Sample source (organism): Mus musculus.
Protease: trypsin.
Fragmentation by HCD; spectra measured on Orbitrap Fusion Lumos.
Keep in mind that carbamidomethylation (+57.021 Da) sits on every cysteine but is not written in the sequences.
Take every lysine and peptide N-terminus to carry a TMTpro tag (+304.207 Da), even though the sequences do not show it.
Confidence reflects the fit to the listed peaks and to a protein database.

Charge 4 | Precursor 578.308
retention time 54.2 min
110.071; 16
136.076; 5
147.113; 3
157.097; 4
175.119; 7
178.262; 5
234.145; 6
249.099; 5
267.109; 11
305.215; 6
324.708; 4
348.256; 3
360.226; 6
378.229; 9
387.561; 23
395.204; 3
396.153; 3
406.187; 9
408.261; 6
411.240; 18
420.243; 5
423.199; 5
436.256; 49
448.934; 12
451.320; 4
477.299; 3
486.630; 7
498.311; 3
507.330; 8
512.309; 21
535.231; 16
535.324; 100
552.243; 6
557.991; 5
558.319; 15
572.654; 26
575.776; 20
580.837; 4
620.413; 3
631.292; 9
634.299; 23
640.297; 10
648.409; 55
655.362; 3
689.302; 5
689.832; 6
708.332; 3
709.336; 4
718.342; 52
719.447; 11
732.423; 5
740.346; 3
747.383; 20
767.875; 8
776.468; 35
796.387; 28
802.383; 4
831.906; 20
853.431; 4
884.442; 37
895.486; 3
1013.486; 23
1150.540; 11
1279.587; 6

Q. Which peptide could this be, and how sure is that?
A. MVLAGVGVEHEHLVECAR
Est. probability: 99%
Close rivals: -

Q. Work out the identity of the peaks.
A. y1 (175.119) | y3 (406.187) | y4 (535.231) | y5 (634.299) | y6 (747.383) | y7 (884.442) | y8 (1013.486) | y9 (1150.540) | y9^2 (575.776) | y10 (1279.587) | y10^2 (640.297) | y11^2 (689.832) | y12^2 (718.342) | y13^2 (767.875) | y14^2 (796.387) | y15^2 (831.906) | b1 (436.256) | b2 (535.324) | b3 (648.409) | b4 (719.447) | b5 (776.468) | y10-H2O^2 (631.292) | y12-H2O^2 (709.336) | a1 (408.261) | a2 (507.330) | a3 (620.413) | int GV (157.097) | int EH-H2O (249.099) | int EH (267.109) | int EHE (396.153) | int GVEH (423.199) | Imm-H (110.071) | intact tag (305.215)

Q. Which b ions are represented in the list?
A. b1, b2, b3, b4 and b5.